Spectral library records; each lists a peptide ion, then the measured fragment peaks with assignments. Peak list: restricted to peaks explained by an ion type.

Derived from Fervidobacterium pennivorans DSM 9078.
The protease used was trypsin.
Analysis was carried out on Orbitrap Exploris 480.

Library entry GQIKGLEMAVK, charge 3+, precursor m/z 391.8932
129.102[100] y1-H2O+
130.086[25] y1-NH3+
143.118[11] internal GL-CO
147.113[48] y1+
158.092[4] a2+
169.061[20] b2-NH3+
171.113[4] internal GL
186.087[24] b2+
203.084[7] internal MA
242.150[3] internal QI
242.186[5] internal IK
246.181[17] y2+
302.152[5] internal MAV
314.117[3] internal EMA-H2O
317.217[16] y3+
332.127[4] internal EMA
410.240[5] b4-NH3+
428.250[3] internal KGLE
429.742[4] y8-NH3++
438.254[11] y8++
448.259[18] y4+
484.289[5] b5+
559.288[5] y5-H2O+
577.301[8] y5+
597.374[4] b6+
726.412[3] b7+
729.392[5] y7-H2O+
747.405[24] y7+
875.499[5] y8+
Probability: 99%

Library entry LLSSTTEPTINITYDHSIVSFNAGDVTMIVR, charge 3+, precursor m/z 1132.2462
175.119[18] y1+
199.180[62] a2+
201.123[7] internal LS
227.175[42] b2+
296.196[6] b3-H2O+
314.206[13] b3+
426.233[11] internal PTIN
696.354[7] y13-NH3++
714.360[8] b7-H2O+
718.427[21] y6+
873.450[6] y16++
890.472[17] y8+
961.509[11] y9+
1063.031[8] y19++
1075.547[20] y10+
1176.588[14] y21++
1222.620[13] y11+
1233.115[8] y22++
1309.652[44] y12+
1323.165[9] y24-H2O++
1323.669[22] y24-NH3++
1332.176[100] y24++
1387.686[10] y25-H2O++
1396.697[14] y25++
1408.717[31] y13+
1447.220[14] y26++
1447.720[35] y26++ iso1
1497.737[8] y27++
1521.803[13] y14+
1584.768[13] y29++
1608.844[21] y15+
1745.906[16] y16+
1860.924[12] y17+
2023.975[6] y18+
Probability: 99%